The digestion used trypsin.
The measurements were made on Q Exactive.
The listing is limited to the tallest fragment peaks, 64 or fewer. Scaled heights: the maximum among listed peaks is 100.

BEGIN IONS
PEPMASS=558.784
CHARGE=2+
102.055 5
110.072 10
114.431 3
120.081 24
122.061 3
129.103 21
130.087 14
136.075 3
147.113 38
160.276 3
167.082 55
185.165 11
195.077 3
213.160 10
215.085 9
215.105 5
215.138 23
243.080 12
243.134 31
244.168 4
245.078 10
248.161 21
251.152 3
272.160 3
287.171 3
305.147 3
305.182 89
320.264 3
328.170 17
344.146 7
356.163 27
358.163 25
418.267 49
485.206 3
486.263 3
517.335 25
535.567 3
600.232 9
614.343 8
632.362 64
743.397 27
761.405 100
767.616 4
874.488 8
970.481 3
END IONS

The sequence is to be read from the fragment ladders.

The precursor at m/z 558.784 with charge 2+ has a neutral mass of 1115.553 Da.

The y series goes from the C-terminus, and its starting value is water plus a proton (19.018):
y1 147.113: +128.095 = K
y2 248.161: +101.048 = T
y3 305.182: +57.021 = G
y4 418.267: +113.085 = L/I
y5 517.335: +99.068 = V
y6 632.362: +115.027 = D
y7 761.405: +129.043 = E
y8 874.488: +113.083 = L/I
From the final y ion to the full peptide (MH+): 242.07 = a stretch of undetermined residues

b ladder as read from the N-terminus, with a proton (1.007) as the base:
b ion 243.080: +242.073 = a stretch of undetermined residues
b ion 356.163: +113.083 = L/I
b ion 485.206: +129.043 = E
b ion 600.232: +115.026 = D

From these steps alone: [242.073]LEDVLGTK. Each L may be isoleucine.

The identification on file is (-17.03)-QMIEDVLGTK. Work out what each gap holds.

(-17.03)-QM accounts for the 242.073 gap (calc. 242.073).
Calculated mass 1115.553 Da; observed 1115.553 Da.

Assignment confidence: almost certain, 99%
Peak labels: 102.06 immonium E, 129.10 y1-H2O, 130.09 y1-NH3, 147.11 y1, 185.17 int VL-CO, 213.16 int VL, 215.09 a2, 215.11 int DV, 215.14 int IE-CO, 243.08 b2, 243.13 int IE, 245.08 int ED, 248.16 y2, 272.16 int LGT, 287.17 y3-H2O, 305.18 y3, 328.17 a3, 344.15 int EDV, 356.16 b3, 358.16 int IED, 418.27 y4, 485.21 b4, 517.34 y5, 600.23 b5, 632.36 y6, 743.40 y7-H2O, 761.41 y7, 874.49 y8